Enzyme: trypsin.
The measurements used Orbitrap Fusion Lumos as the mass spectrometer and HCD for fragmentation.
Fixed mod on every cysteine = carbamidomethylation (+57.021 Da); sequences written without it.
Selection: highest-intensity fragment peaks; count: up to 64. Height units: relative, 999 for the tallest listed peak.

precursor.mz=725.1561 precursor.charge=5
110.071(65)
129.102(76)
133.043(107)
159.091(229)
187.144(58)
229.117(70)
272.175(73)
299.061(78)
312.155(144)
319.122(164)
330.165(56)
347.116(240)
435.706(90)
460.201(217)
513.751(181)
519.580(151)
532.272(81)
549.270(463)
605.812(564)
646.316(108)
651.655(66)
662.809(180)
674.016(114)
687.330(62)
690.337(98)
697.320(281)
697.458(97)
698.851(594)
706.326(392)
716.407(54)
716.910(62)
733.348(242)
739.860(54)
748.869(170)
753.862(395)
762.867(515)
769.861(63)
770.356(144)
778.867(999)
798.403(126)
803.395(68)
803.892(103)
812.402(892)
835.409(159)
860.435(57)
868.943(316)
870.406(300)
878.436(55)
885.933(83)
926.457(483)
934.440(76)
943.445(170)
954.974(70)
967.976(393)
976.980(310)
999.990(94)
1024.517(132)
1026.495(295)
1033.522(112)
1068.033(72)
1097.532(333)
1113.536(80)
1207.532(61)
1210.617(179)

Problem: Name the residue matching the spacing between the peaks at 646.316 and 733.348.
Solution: The spacing comes out at 87.032. That corresponds to serine (S), residue mass 87.032.

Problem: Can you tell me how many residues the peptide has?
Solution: The peptide is 34 residues long.

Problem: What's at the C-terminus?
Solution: Lysine, written K.

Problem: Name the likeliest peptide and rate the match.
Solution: KTDDGQITEHAQSLVLDTLCWLAGVHSNGPGSSK (secure, 99%)

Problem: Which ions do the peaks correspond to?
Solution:
  778.867 y15++
  812.402 b15++
  698.851 y14++
  605.812 y13++
  762.867 b14++
  926.457 b17++
  549.270 y12++
  753.862 b14-H2O++
  967.976 b18-H2O++
  706.326 b13++
  1097.532 y12+
  868.943 b16++
  976.980 b18++
  870.406 y9+
  1026.495 y11+
  697.320 b13-H2O++
  733.348 y8+
  347.116 internal CW
  159.091 imm(W)
  460.201 b4+
  513.751 y11++
  662.809 b12++
  1210.617 y13+
  943.445 y18++
  319.122 internal CW-CO
  835.409 y16++
  519.580 y15+++
  312.155 internal LDT-H2O
  770.356 y15-NH3++
  1024.517 b19-H2O++
  1033.522 b19++
  646.316 y7+
  133.043 imm(C(cam))
  803.892 b15-NH3++
  690.337 y14-NH3++
  999.990 y19++
  435.706 y9++
  885.933 y17++
  532.272 y6+
  1113.536 b20++
  934.440 y18-H2O++
  129.102 y1-H2O+
  229.117 internal LD
  803.395 b15-H2O++
  651.655 b18+++
  110.071 imm(H)
  769.861 y15-H2O++
  860.435 b16-NH3++
  330.165 internal LDT

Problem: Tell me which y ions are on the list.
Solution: y6, y7, y8, y9, y11, y12, y13, y14, y15, y16, y17, y18 and y19.

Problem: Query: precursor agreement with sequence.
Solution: Taking 725.1579 as the calculated m/z, the error equals -2.4 ppm.

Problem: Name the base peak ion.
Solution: m/z: 778.867 | Ion: y15++ | Description: the last 15 residues (CWLAGVHSNGPGSSK), charge 2+

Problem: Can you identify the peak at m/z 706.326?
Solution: m/z 706.326 is labelled b13++, which refers to the first 13 residues (KTDDGQITEHAQS), charge 2+.